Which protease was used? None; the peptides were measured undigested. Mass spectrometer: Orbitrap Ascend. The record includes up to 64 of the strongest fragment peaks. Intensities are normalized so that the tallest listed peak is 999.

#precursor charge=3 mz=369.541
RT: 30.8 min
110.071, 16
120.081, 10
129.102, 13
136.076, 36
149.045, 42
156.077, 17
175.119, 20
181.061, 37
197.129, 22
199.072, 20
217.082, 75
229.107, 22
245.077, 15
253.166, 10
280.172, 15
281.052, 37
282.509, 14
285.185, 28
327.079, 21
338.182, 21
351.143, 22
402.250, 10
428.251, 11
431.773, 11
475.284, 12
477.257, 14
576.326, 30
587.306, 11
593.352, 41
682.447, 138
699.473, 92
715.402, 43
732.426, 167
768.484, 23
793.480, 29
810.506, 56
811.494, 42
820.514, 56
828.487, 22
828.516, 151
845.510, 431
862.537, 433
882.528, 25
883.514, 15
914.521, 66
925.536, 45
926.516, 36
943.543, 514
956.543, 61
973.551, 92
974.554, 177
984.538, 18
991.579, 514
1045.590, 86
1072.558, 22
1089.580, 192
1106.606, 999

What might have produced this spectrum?
DELRVRRY
Match confidence: 0.99

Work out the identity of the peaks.
338.182 -> y2 +RY | 593.352 -> y4 +VR | 862.537 -> y6 +LR | 431.773 -> y6 2+ | 991.579 -> y7 +E | 245.077 -> b2 +DE | 925.536 -> b7 | 477.257 -> y3-NH3 | 576.326 -> y4-NH3 | 732.426 -> y5-NH3 | 845.510 -> y6-NH3 | 974.554 -> y7-NH3 | 217.082 -> a2 | 1106.606 -> prec | 136.076 -> Imm-Y

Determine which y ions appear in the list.
y2, y4, y6 and y7.

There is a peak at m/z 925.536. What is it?
Identity of m/z 925.536: b7 - the first 7 residues (DELRVRR), charge 1+.